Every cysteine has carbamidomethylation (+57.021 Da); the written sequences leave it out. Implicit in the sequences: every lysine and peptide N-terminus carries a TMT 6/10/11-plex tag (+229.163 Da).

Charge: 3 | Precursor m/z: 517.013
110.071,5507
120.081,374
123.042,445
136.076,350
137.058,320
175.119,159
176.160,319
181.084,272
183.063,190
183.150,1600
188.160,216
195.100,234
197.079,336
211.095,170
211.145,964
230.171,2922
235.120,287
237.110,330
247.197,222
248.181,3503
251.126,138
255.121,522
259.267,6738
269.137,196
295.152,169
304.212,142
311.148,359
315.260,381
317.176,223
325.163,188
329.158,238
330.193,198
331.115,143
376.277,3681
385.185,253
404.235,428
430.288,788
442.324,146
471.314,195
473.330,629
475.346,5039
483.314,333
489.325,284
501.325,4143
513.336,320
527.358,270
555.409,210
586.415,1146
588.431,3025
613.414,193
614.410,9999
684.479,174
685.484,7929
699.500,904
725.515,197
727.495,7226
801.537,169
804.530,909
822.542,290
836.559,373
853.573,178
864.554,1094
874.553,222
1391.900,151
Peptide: ISALLHPLVK
Confidence: 99%
Modified residues: only the fixed ones; Molecular formula: C68[13C]8H131N15[15N]2O16; Monoisotopic mass: 1548.0169 Da; Matched intensity: 74%; From protein: Cytochrome c biogenesis protein ResC (resC, P35162); Position in protein: 278-287; Species: Bacillus subtilis
Marked peaks:
* 376.277 = y1
* 475.346 = y2
* 588.431 = y3
* 685.484 = y4
* 822.542 = y5
* 430.288 = b2
* 501.325 = b3
* 614.410 = b4
* 727.495 = b5
* 864.554 = b6
* 483.314 = b3-H2O
* 315.260 = a1
* 473.330 = a3
* 586.415 = a4
* 699.500 = a5
* 836.559 = a6
* 183.150 = PL-CO internal
* 211.145 = PL internal
* 235.120 = HP internal
* 110.071 = H immonium
* 230.171 = cleaved tag

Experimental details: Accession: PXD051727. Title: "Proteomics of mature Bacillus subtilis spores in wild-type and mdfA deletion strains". The biological source of the sample is Bacillus subtilis PY79. The sample: strain: PY79; material: mature spores; extract: high pH reversed-phase peptide fraction; fraction: 8. The enzyme used for digestion was trypsin. MS used: Orbitrap Fusion.